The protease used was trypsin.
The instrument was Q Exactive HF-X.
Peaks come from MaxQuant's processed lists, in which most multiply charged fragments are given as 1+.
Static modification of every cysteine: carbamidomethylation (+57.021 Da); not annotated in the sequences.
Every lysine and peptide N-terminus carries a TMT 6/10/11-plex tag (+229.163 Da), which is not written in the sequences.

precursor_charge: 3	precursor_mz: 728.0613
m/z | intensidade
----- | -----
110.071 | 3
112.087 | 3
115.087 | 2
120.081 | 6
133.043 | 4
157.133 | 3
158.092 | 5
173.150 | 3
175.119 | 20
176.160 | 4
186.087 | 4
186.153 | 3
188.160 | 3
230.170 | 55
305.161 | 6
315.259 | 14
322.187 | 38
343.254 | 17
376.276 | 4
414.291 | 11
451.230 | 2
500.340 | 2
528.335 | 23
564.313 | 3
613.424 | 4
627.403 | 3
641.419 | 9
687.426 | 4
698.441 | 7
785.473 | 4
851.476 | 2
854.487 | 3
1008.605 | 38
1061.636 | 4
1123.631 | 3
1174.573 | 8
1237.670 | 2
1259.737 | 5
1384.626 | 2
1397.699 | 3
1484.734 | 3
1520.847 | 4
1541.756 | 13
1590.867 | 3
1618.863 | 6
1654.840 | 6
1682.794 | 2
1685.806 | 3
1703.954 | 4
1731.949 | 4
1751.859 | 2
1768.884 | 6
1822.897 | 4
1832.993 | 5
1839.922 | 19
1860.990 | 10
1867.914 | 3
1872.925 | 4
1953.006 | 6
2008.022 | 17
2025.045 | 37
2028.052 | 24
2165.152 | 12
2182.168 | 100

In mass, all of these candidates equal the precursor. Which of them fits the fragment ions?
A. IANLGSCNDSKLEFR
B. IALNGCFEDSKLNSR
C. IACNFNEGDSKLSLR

Answer: A

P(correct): 99%
Annotation:
2182.168,parent
230.170,tag ion
1008.605,y6
322.187,y2
528.335,b3
175.119,y1
1839.922,y14
343.254,b1
315.259,a1
1541.756,y11
414.291,b2
1860.990,b13
641.419,b4
1174.573,b9
698.441,b5
1768.884,y13
1618.863,b11
1654.840,y12
120.081,imm F
305.161,y2-NH3
158.092,y1-NH3
1832.993,a13
1703.954,a12
133.043,imm C(cam)
1731.949,b12
785.473,b6
613.424,a4
687.426,int. SKLE
1822.897,y14-NH3
186.087,int. AN
1484.734,y10
1397.699,y9
1123.631,y7
1590.867,a11
564.313,y4
112.087,imm R-NH3
451.230,y3
1237.670,y8
1751.859,y13-NH3
500.340,a3